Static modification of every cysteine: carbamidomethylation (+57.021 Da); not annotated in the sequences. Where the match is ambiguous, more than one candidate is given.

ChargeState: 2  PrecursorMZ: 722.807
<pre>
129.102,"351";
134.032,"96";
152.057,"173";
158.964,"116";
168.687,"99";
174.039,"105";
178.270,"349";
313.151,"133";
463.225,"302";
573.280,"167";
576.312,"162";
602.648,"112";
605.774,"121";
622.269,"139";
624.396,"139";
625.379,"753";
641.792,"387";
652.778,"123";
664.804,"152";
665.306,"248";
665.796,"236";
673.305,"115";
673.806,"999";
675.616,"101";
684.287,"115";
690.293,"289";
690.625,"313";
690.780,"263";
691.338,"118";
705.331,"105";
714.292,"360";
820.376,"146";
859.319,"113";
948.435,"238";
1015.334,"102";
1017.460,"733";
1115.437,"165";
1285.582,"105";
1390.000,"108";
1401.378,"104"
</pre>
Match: NSKS[Phospho]QEDISNSR
Estimated confidence: 0.99
Could also be: nothing close
PTMs: phosphorylation on S4
Molecular formula: C52H90N19O27P
Calculated mass: 1443.5991 Da
Bonds covered: 8 of 11
Precursor neutral mass: 1443.599 Da
Assignments: 313.151: b3-NH3 | 463.225: y4 | 573.280: y10-H3PO4^2 | 576.312: y5 | 622.269: y10^2 | 665.796: y11^2 | 673.806: prec-H3PO4^2 | 691.338: y6 | 714.292: prec-NH3^2 | 820.376: y7 | 948.435: y8 | 1017.460: y9-H3PO4 | 1115.437: y9

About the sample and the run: Species listed for the study: Saccharomyces cerevisiae and Homo sapiens. Instrument for these spectra: Orbitrap Fusion Lumos.